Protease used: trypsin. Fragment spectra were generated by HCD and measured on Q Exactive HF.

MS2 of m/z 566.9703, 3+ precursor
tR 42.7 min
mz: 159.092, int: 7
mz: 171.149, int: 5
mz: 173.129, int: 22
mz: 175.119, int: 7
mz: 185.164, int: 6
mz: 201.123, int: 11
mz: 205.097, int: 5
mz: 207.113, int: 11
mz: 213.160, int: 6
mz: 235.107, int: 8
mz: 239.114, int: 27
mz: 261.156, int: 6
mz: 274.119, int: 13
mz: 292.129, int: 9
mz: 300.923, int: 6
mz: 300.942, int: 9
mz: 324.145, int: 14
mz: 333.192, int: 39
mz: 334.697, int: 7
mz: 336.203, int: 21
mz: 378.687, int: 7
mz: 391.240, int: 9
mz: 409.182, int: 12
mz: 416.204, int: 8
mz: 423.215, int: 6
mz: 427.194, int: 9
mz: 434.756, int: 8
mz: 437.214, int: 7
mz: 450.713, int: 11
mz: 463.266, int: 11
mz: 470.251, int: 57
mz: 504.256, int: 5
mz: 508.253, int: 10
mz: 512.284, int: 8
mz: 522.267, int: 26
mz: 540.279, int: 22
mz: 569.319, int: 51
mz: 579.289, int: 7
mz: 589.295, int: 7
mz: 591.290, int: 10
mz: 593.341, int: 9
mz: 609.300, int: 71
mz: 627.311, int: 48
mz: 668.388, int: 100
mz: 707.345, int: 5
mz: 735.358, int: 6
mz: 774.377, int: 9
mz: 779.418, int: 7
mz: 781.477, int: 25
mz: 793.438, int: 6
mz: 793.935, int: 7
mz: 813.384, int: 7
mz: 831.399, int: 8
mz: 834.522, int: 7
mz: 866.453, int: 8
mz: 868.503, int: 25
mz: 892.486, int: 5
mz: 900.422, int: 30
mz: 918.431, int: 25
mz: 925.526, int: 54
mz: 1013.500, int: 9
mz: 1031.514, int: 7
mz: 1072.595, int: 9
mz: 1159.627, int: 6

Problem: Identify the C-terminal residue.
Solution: The residue is lysine (K).

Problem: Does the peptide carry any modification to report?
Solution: No reportable modification.

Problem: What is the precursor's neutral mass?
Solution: Evaluating 3 × (m/z − 1.00728) gives 1697.889 Da.

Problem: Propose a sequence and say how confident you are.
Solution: HTTSLSFGSIVVHWK
Match confidence: 99%
Competing matches: none found

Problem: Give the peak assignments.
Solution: [(668.388, "y5"), (609.300, "b6-H2O"), (470.251, "y3"), (925.526, "y8"), (569.319, "y4"), (627.311, "b6"), (333.192, "y2"), (900.422, "b9-H2O"), (239.114, "b2"), (522.267, "b5-H2O"), (918.431, "b9"), (868.503, "y7"), (781.477, "y6"), (540.279, "b5"), (173.129, "internal SL-CO"), (336.203, "internal VVH"), (324.145, "internal HW"), (274.119, "internal SFG-H2O"), (409.182, "b4-H2O"), (463.266, "y8 2+"), (201.123, "internal SL"), (450.713, "b9-H2O 2+"), (207.113, "internal SF-CO"), (1013.500, "b10-H2O"), (774.377, "b7"), (292.129, "internal SFG"), (427.194, "b4"), (391.240, "y6 2+"), (1072.595, "y9"), (235.107, "internal SF"), (434.756, "y7 2+"), (512.284, "a5"), (831.399, "b8"), (416.204, "b8 2+"), (378.687, "b7-H2O 2+"), (159.092, "imm W"), (334.697, "y5 2+"), (1031.514, "b10"), (813.384, "b8-H2O"), (213.160, "internal IV"), (1159.627, "y10"), (185.164, "internal IV-CO"), (423.215, "internal VHW"), (205.097, "b4-H2O 2+")]

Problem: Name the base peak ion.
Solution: The ion observed at m/z 668.388 is y5. It represents the last 5 residues (VVHWK), charge 1+.